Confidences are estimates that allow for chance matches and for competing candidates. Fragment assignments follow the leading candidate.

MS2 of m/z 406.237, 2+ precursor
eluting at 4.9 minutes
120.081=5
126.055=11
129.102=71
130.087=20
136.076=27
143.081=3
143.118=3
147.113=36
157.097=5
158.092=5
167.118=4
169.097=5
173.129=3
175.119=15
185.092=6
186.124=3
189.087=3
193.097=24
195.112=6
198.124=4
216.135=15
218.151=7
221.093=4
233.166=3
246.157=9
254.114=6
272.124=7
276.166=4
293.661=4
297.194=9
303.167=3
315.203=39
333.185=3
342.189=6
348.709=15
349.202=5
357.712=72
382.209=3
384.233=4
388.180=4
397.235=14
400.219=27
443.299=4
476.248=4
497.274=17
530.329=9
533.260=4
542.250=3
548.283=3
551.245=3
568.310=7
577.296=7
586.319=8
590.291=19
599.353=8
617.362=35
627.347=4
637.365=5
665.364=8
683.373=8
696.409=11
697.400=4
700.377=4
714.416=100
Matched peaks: y1 147.11, y2 218.15, y3 315.20, y4 443.30, y5 530.33, y6 617.36, y7 714.42, y7++ 357.71, b2 195.11, b5 497.27, b7 665.36, b7++ 333.19, y1-H2O 129.10, y1-NH3 130.09, y3-H2O 297.19, y6-H2O 599.35, y7-H2O 696.41, y7-H2O++ 348.71, y7-NH3++ 349.20, b6-NH3 577.30, a2 167.12, a7 637.37, p-H2O++ 397.24, internal PS-CO 157.10, internal PA 169.10, internal PS 185.09, internal SK-H2O 198.12, internal SK 216.14, internal PSS-H2O 254.11, internal PSS 272.12, internal SSK 303.17, internal PSSK 400.22, internal PSSKPA 568.31
Proposed sequence: PPSSKPAK
Confidence: almost certain, 99%
Chemical formula: C36H62N10O11 | Theoretical neutral mass: 810.4600 Da | Intensity explained: 74% | Bonds covered: 7 of 7 | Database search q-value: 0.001 | Observed mass: 810.459 Da | Specificity: one end was not made by the enzyme

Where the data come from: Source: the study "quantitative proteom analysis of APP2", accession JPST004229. The sample is from Arabidopsis thaliana. The digesting enzyme was trypsin. For these measurements the instrument was Orbitrap Exploris 480 and fragmentation was done by HCD.